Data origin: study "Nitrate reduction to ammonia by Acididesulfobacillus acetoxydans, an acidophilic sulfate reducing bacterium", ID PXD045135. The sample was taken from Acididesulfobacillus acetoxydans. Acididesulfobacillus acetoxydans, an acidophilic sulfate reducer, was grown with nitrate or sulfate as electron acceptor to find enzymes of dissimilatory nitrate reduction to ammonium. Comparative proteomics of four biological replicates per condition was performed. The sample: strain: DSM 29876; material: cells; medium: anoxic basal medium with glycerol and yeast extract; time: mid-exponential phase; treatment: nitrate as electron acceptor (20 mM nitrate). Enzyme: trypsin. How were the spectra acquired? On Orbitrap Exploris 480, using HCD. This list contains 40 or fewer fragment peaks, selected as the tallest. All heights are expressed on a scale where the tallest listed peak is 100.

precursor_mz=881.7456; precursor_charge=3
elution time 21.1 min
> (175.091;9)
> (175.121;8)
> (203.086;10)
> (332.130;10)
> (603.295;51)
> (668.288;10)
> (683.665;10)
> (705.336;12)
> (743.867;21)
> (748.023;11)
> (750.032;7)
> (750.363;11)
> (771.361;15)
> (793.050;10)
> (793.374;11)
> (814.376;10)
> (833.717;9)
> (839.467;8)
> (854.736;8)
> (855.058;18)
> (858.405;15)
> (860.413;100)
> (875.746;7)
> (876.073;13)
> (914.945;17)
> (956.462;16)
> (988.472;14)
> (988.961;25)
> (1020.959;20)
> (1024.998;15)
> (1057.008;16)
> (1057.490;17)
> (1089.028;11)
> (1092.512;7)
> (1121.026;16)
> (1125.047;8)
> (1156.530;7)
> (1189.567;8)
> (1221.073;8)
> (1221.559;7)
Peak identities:
* 175.121 = y1
* 603.295 = y5
* 743.867 = y12^2
* 858.405 = y14^2
* 914.945 = y15^2
* 988.472 = y16^2
* 1057.008 = y17^2
* 1092.512 = y18^2
* 1121.026 = y19^2
* 1156.530 = y20^2
* 771.361 = y20^3
* 1221.073 = y21^2
* 814.376 = y21^3
* 203.086 = b2
* 332.130 = b3
* 668.288 = b7
* 1020.959 = b18^2
* 956.462 = y16-CH4SO^2
* 1024.998 = y17-CH4SO^2
* 1089.028 = y19-CH4SO^2
* 175.091 = a2
* 875.746 = precursor-H2O^3
* 876.073 = precursor-NH3^3
What it could be:
* AMEAGAHM[+15.9949]INDQWGLQRDPEMAR | fairly confident
Mods: oxidation on M8
Formula: C109H171N35O36S3
Theoretical neutral mass: 2642.1788 Da
Intensity explained: 53%
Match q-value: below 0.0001
From protein: Dihydropteroate synthase (DEACI_0549, A0A8S0Y1S9)
Protein's organism: Acididesulfobacillus acetoxydans
Order taken from the database: A1-M2, N10-D11, Q12-D18, P19-A22